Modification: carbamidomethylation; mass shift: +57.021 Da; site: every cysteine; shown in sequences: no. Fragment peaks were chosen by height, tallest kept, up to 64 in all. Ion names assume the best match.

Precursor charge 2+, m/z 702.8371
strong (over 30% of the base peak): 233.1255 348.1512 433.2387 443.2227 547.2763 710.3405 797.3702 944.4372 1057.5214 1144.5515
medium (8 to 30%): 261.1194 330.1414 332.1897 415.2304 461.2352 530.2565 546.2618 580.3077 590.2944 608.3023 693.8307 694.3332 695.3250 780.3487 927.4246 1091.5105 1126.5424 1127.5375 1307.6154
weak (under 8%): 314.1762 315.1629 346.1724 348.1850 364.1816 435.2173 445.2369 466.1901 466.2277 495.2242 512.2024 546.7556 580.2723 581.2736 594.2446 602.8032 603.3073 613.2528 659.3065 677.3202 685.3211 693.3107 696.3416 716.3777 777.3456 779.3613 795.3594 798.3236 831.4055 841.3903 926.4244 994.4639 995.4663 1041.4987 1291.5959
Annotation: 332.1897 [y3 +QGK], 433.2387 [y4 +T], 547.2763 [y5 +N], 710.3405 [y6 +Y], 797.3702 [y7 +S], 944.4372 [y8 +F], 1057.5214 [y9 +L], 1144.5515 [y10 +S], 1307.6154 [y11 +Y], 261.1194 [b2 +PY], 348.1512 [b3 +S], 461.2352 [b4 +L], 608.3023 [b5 +F], 315.1629 [y3-NH3], 415.2304 [y4-H2O], 530.2565 [y5-NH3], 693.3107 [y6-NH3], 779.3613 [y7-H2O], 780.3487 [y7-NH3], 926.4244 [y8-H2O], 1126.5424 [y10-H2O], 330.1414 [b3-H2O], 443.2227 [b4-H2O], 590.2944 [b5-H2O], 677.3202 [b6-H2O], 233.1255 [a2], 580.3077 [a5], 693.8307 [prec-H2O²⁺], 346.1724 [internal YSL-H2O], 364.1816 [internal YSL], 435.2173 [internal SLFS], 466.1901 [internal SYNT], 694.3332 [prec-H2O²⁺ 13C], 1127.5375 [y10-H2O 13C]
Putative IDs:
* PYSLFSYNTQGK, probability 99%
Modifications: none | Bond coverage: 9 of 11 | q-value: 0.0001 | Stretches of unproven order: Q10-K12

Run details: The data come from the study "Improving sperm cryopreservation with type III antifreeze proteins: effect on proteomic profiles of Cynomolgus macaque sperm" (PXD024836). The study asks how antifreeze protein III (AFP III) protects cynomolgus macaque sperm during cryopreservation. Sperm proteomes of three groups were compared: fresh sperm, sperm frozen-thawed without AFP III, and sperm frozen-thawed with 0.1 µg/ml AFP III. Sample conditions: organism: Macaca fascicularis; material: sperm. The digesting enzyme was trypsin. Instrument: timsTOF Pro.